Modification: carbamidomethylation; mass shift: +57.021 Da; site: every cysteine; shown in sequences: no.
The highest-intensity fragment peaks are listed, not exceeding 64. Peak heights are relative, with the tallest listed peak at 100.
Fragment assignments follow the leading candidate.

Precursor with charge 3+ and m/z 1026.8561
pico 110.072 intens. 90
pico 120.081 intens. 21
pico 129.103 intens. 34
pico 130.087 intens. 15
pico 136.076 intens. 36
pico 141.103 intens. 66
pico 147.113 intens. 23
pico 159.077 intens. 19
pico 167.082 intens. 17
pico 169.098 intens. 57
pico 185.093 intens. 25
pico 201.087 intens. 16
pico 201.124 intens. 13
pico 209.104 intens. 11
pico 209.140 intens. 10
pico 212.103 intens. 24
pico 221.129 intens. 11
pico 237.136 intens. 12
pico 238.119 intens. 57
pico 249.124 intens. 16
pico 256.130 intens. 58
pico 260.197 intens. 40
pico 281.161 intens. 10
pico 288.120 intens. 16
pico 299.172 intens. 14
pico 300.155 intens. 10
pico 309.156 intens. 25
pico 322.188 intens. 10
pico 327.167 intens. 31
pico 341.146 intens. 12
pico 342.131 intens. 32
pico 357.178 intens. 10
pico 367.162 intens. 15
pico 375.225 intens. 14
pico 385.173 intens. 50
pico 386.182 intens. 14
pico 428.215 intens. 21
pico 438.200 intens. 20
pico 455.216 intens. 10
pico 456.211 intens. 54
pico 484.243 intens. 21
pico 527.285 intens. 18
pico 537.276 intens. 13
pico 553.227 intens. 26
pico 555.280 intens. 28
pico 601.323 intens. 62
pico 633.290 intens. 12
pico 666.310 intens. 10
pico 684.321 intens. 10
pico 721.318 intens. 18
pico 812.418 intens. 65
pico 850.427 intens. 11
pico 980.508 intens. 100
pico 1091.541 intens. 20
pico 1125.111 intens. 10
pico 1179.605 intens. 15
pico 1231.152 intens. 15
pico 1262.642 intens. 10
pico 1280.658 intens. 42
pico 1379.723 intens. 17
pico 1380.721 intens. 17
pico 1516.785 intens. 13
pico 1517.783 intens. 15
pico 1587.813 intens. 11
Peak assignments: 110.072 is immonium H, 129.103 is y1-H2O+, 130.087 is y1-NH3+, 136.076 is immonium Y, 141.103 is a2+, 147.113 is y1+, 159.077 is SA internal, 167.082 is PS-H2O internal, 169.098 is b2+, 185.093 is PS internal, 201.087 is AE internal, 201.124 is VT internal, 209.104 is AH internal, 209.140 is HV-CO internal, 212.103 is PN internal, 237.136 is HV internal, 238.119 is b3-H2O+, 256.130 is b3+, 260.197 is y2+, 288.120 is SAE internal, 299.172 is a4+, 300.155 is AEV internal, 309.156 is b4-H2O+, 322.188 is LAH internal, 327.167 is b4+, 341.146 is NPE internal, 342.131 is PED internal, 375.225 is y3+, 385.173 is PSAE internal, 428.215 is a5+, 438.200 is b5-H2O+, 455.216 is PEDL internal, 456.211 is b5+, 484.243 is PSAEV internal, 527.285 is a6+, 553.227 is PNPED internal, 555.280 is b6+, 601.323 is y5+, 666.310 is b7-H2O+, 684.321 is b7+, 812.418 is y7+, 850.427 is b16++, 980.508 is y9+, 1091.541 is y10-NH3+, 1179.605 is y11+, 1262.642 is y23++, 1280.658 is y12+, 1379.723 is y13+, 1380.721 is y13+ isotope, 1516.785 is y14+, 1517.783 is y14+ isotope, 1587.813 is y15+
Peptide: APSAEVEM(+15.99)TAYVILAHVTAQPAPNPEDLK (99%)
Chemical formula: C136H216N34O45S
Calculated mass: 3077.5380 Da
Intensity explained: 90%
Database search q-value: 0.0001
Source protein: Alpha-2-macroglobulin (A2M, Q7SIH1)
Residues the ladder does not order: A1-P2, M8-L14, A19-Q20, P21-A22, P23-N24, P25-E26

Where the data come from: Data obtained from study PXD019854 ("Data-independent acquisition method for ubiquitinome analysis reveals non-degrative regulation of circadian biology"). The sample originates from Homo sapiens. Conditions of this sample: strain: U2OS; material: cells; treatment: MG132 (proteasome inhibitor); dose: 10 µM; time: 4 h; medium: DMEM with 10% fetal bovine serum; extract: diGly (K-ε-GG) antibody enrichment; fraction: pool P1. Proteins were subjected to digestion with trypsin. The measurements used Q Exactive as the mass spectrometer and HCD for fragmentation.